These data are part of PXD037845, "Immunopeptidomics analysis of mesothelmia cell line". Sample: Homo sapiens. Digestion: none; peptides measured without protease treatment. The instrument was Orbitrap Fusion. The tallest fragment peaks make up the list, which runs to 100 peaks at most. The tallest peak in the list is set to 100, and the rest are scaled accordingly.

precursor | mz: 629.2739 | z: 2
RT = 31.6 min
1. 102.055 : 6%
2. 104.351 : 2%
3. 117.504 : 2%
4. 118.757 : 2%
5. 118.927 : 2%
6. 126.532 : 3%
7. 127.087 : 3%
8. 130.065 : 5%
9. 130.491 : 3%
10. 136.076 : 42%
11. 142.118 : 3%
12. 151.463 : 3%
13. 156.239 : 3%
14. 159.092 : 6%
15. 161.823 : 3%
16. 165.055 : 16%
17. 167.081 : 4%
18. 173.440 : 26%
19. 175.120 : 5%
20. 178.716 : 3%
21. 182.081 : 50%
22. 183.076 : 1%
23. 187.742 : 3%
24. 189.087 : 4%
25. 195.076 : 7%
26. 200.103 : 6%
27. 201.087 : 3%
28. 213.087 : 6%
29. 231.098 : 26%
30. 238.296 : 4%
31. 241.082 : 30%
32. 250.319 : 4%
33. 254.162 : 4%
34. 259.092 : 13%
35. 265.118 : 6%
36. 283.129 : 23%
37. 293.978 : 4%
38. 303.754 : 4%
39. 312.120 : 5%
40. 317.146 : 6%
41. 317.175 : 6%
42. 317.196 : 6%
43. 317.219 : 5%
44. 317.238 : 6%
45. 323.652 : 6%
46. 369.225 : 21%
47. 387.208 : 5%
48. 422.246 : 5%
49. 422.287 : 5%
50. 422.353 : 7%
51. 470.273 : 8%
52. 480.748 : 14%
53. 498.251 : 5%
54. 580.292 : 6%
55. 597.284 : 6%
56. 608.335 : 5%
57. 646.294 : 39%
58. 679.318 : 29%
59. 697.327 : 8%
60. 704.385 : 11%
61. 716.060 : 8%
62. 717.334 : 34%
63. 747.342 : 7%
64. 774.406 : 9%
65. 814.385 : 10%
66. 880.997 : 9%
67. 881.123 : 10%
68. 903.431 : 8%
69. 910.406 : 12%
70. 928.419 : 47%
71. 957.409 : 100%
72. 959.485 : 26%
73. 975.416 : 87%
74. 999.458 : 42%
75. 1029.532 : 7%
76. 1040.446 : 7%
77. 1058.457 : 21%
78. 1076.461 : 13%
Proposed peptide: EEAPRNYDTY (99%)
Elemental formula: C54H76N14O21
Calculated mass: 1256.5309 Da
Intensity explained: 61%
Observed mass: 1256.533 Da
Matched peaks: b8-H2O (957.409); b8 (975.416); y1 (182.081); y7 (928.419); imm Y (136.076); y8 (999.458); internal PRNYD (646.294); b2-H2O (241.082); b6-H2O (679.318); a2 (231.098); y2 (283.129); b9-H2O (1058.457); b2 (259.092); b9 (1076.461); y7-H2O (910.406); b6 (697.327); internal PRNYDT (747.342); y2-H2O (265.118); a1 (102.055); b3-H2O (312.120); internal PR (254.162); internal EA (201.087); internal EA-H2O (183.076)